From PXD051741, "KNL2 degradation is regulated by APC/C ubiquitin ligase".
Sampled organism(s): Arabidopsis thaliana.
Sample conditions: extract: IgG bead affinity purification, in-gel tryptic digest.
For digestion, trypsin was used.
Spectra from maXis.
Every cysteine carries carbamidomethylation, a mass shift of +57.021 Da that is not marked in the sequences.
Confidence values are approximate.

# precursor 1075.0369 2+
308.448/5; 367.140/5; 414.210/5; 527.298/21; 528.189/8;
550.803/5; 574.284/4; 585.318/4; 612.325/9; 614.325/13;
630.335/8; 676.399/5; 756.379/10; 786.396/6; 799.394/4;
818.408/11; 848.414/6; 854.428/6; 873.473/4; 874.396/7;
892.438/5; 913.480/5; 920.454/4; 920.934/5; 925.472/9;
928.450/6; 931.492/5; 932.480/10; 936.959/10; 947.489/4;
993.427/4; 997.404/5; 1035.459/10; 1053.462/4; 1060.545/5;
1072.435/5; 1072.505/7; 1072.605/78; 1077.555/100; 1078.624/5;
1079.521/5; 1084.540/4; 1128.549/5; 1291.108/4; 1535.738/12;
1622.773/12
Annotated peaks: b(4)+ (527.298); b(5)+ (614.325); y(15)+ (1622.773); y(14)+ (1535.738); y(17)++ (936.959); y(17)-NH3++ (928.450); b(3)+ (414.210); y(6)+ (676.399)
Interpretation: LYHISPSTCIDADFPATLK, probability 0.90
Elemental formula: C97H149N23O30S
Theoretical neutral mass: 2148.0561 Da
Precursor error: +1.4 ppm
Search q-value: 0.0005
Order taken from the database: L1-Y2, P6-D13, F14-K19